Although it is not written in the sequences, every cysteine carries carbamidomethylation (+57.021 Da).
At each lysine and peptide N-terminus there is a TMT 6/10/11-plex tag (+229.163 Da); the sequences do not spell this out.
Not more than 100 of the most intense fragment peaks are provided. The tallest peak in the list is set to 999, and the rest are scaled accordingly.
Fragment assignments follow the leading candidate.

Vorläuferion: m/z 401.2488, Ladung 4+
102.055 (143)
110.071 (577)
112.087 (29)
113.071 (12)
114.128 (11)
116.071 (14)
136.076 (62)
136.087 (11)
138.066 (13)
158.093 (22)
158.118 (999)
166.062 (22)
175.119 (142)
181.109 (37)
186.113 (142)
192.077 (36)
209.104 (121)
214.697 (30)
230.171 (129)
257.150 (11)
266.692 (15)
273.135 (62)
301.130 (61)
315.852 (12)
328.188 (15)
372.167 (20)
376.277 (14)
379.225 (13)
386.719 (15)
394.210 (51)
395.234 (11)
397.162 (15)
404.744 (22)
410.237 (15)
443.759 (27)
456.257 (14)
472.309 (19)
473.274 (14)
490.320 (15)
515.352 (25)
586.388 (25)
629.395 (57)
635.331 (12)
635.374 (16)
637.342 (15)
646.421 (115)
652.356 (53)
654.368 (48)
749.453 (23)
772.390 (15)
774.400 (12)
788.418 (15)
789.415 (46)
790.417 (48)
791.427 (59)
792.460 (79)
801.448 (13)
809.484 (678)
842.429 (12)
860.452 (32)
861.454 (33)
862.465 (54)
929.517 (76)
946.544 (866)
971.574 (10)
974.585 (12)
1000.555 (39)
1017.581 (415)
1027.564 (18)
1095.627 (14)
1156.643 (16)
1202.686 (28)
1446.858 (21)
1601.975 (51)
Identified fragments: immonium E 102.055, immonium R-NH3 112.087, y1-NH3 158.093, y1 175.119, cleaved tag 230.171, y2++ 266.692, b4++ 379.225, y2-NH3 515.352, y3-NH3 586.388, y6 974.585, parent 1601.975
Plausible peptides: {"RLEELEAKR": "good"}
Mods: only the fixed ones
Elemental formula: C64[13C]8H126N18[15N]2O20
Mass error: -0.3 ppm
Bonds covered: 4 of 8
Taxon: Homo sapiens
Observed mass: 1600.966 Da
Residues whose order the peaks leave open: R1-E3, L5-A7

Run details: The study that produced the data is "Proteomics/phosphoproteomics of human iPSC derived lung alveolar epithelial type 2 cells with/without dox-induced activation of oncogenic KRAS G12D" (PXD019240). The sample originates from Homo sapiens. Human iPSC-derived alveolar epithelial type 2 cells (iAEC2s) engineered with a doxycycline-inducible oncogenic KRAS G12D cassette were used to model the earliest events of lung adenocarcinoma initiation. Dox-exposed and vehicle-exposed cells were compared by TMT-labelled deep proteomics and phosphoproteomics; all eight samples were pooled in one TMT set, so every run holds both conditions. Recorded for this sample: strain: iPSC line with NKX2-1 GFP and SFTPC tdTomato reporters; material: iPSC-derived alveolar epithelial type 2 cells; genotype: doxycycline-inducible KRAS G12D in AAVS1; extract: whole proteome; tmt mix: doxycycline vs vehicle. Protease used: trypsin. Instrument of acquisition: Q Exactive HF-X. Peaks come from MaxQuant's processed lists, in which most multiply charged fragments are given as 1+.